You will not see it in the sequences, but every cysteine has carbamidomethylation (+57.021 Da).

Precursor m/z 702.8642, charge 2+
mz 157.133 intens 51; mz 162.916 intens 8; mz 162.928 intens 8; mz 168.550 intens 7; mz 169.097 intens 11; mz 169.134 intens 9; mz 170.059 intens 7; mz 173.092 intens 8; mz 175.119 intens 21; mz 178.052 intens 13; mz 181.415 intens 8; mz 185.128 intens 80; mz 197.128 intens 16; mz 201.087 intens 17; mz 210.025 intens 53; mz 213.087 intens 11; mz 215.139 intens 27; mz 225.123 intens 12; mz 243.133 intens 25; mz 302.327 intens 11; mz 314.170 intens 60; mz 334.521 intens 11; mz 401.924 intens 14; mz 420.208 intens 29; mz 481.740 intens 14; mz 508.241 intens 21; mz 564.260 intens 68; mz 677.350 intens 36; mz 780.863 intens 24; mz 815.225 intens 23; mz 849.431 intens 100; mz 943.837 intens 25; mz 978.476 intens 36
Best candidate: LAELETALGSGSEK
ID confidence: 0.99
Other contenders: none
PTMs: none
Chemical formula: C59H101N15O24
Calculated monoisotopic mass: 1403.7144 Da
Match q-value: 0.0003
Precursor neutral mass: 1403.714 Da
Order not shown by the fragments: L1-A2, T6-A7, G9-S10, G11-K14
Fragment matches: 420.21 is y4, 564.26 is y6, 677.35 is y7, 849.43 is y9, 978.48 is y10, 185.13 is b2, 314.17 is b3, 157.13 is a2, 173.09 is int(TA), 201.09 is int(AE), 215.14 is int(EL-CO), 225.12 is int(EL-H2O), 243.13 is int(EL)

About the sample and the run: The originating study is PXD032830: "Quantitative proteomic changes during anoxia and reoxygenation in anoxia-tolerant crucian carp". Conditions of this sample: organism: Carassius carassius. Enzyme: trypsin. Tandem mass spectra were obtained on Q Exactive.